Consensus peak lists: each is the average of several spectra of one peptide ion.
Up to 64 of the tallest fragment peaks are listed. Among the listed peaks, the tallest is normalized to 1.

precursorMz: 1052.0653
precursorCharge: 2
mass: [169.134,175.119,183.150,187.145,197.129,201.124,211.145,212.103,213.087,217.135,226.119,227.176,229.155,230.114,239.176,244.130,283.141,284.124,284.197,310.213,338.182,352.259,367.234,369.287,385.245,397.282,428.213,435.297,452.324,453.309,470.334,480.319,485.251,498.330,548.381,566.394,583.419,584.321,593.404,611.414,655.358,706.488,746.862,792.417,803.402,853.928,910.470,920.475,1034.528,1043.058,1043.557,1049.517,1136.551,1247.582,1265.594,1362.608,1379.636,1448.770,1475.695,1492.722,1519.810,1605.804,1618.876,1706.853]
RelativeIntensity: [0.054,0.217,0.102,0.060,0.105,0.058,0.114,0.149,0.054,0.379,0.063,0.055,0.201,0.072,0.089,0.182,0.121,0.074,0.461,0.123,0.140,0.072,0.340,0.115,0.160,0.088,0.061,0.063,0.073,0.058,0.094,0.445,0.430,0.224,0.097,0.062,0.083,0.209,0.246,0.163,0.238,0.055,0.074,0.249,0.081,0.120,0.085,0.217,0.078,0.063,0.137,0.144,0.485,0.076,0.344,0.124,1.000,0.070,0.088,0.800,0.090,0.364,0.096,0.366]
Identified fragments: y1 +R at 175.12; y2 +Y at 338.18; y3 +F at 485.25; y4 +V at 584.32; y5 +A at 655.36; y6 +H at 792.42; y7 +Q at 920.48; y8 +E at 1049.52; y9 +S at 1136.55; y10 +E at 1265.59; y11 +N at 1379.64; y12 +L at 1492.72; y12++ at 746.86; y13 +L at 1605.80; y13++ at 803.40; y14 +T at 1706.85; y14++ at 853.93; y15++ +L at 910.47; b3 +LGL at 284.20; b4 +L at 397.28; b5 +T at 498.33; b6 +L at 611.41; b13 at 1448.77; b14 +A at 1519.81; b15 +V at 1618.88; y10-H2O at 1247.58; y11-NH3 at 1362.61; y12-NH3 at 1475.70; b5-H2O at 480.32; b6-H2O at 593.40; b7-H2O at 706.49; a4 at 369.29; a5 at 470.33; a6 at 583.42; parent-H2O++ at 1043.06; parent-NH3++ at 1043.56; LL internal at 227.18; GLLT internal at 385.25
Candidate: LGLLTLLNESEQHAVFYR
Posterior probability: 99%
Also possible: none close
Intensity explained: 75%
Stretches of unproven order: L1-L3

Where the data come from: The sample was sourced from Escherichia coli. Peptide fragmentation: HCD.